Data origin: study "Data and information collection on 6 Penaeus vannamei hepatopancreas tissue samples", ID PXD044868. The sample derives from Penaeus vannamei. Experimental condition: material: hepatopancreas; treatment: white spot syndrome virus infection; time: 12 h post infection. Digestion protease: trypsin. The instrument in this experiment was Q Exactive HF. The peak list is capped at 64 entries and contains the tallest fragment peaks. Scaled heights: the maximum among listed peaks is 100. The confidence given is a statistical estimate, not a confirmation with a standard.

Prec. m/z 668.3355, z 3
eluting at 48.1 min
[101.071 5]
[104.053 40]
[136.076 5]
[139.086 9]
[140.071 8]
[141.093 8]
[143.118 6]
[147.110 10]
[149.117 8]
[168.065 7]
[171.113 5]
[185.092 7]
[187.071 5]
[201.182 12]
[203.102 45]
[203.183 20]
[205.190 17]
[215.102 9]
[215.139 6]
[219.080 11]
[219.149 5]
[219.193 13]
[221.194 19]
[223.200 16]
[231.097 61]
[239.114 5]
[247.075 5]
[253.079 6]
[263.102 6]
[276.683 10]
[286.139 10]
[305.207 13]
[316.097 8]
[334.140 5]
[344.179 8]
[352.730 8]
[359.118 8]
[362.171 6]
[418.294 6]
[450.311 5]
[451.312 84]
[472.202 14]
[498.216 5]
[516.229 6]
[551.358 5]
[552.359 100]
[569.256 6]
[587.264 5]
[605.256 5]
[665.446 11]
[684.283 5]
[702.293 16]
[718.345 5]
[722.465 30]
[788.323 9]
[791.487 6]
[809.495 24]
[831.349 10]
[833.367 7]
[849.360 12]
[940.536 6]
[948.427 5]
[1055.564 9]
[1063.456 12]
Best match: TELGDADFVDMSGLTK(+304.21) [99%]
PTMs: an iTRAQ 8-plex tag on K16
Monoisotopic mass: 2001.9872 Da
Precursor error: -1.3 ppm
Share of listed intensity explained: 70%
Cleavages seen: 13 of 15
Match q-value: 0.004
Observed mass: 2001.985 Da
Stretches of unproven order: T1-E2, G4-D5
Fragment annotation:
451.312,y1
552.359,y2
276.683,y2^2+
665.446,y3
722.465,y4
809.495,y5
940.536,y6
1055.564,y7
231.097,b2
344.179,b3
516.229,b5
587.264,b6
702.293,b7
849.360,b8
948.427,b9
1063.456,b10
352.730,y4-H2O^2+
791.487,y5-H2O
498.216,b5-H2O
569.256,b6-H2O
684.283,b7-H2O
831.349,b8-H2O
203.102,a2
143.118,int. LG-CO
171.113,int. LG
187.071,int. DA
215.102,int. VD
215.139,int. LT
219.080,int. MS
247.075,int. DM
263.102,int. DF
286.139,int. LGD
334.140,int. ADF
359.118,int. GDAD
362.171,int. DFV
104.053,M immonium